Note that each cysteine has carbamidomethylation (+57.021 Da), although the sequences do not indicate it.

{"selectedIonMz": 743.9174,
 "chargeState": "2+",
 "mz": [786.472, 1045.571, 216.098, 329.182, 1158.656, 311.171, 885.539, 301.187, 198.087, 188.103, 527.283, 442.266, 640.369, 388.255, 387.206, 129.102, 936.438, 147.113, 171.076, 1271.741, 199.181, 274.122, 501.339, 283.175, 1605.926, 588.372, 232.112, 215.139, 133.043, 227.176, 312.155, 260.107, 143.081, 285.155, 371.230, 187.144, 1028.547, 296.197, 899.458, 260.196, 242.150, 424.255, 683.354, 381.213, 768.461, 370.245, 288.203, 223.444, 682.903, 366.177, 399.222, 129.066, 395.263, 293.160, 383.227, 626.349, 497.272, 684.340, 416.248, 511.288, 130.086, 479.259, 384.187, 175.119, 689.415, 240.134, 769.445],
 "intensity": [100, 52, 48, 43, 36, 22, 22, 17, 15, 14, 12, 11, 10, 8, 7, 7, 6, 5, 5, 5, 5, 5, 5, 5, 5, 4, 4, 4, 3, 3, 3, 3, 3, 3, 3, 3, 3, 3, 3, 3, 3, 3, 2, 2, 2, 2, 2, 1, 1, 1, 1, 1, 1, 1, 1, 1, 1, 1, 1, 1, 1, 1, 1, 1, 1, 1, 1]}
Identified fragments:
- y1, 147.113
- y2, 260.196
- y3, 388.255
- y4, 501.339
- y5, 588.372
- y6, 689.415
- y7, 786.472
- y8, 885.539
- y9, 1045.571
- y10, 1158.656
- y11, 1271.741
- b2, 216.098
- b3, 329.182
- b4, 442.266
- b8, 899.458
- y1-H2O, 129.102
- y1-NH3, 130.086
- y3-H2O, 370.245
- y3-NH3, 371.230
- y7-H2O, 768.461
- y7-NH3, 769.445
- y9-NH3, 1028.547
- b2-H2O, 198.087
- b3-H2O, 311.171
- b3-NH3, 312.155
- b4-H2O, 424.255
- b6-H2O, 683.354
- b6-NH3, 684.340
- a2, 188.103
- a3, 301.187
- internal TL-CO, 187.144
- internal LL-CO, 199.181
- internal TL, 215.139
- internal LL, 227.176
- internal CV-CO, 232.112
- internal LQ, 242.150
- internal CV, 260.107
- internal LC, 274.122
- internal LLC, 387.206
- internal PTSL, 399.222
- internal PTSLQ, 527.283
- internal PTSLQI, 640.369
- immonium C(cam), 133.043
Top hit: NTLLCVPTSLQIK - high, 99%
Modified residues: only the fixed ones
Calculated monoisotopic mass: 1485.8225 Da
Precursor mass error: -1.5 ppm
Share of listed intensity explained: 91%
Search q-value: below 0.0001
Protein: Ribose 5-phosphate isomerase A (rpiA, A0A060HME7)
Location: 49-61
Observed mass: 1485.820 Da
Order not shown by the fragments: N1-T2

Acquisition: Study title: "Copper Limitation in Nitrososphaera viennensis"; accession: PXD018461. Source organism: Nitrososphaera viennensis EN76. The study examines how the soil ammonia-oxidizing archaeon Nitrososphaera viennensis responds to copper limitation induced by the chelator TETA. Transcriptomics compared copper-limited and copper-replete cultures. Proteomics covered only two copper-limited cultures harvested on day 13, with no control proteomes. Recorded for this sample: strain: EN76; material: cells; treatment: copper limitation (TETA chelator); time: 13 days; extract: TRIzol protein extract. The digestion used trypsin. The instrument in this experiment was Q Exactive Plus. Note that fragments of known charge are reported as if singly charged.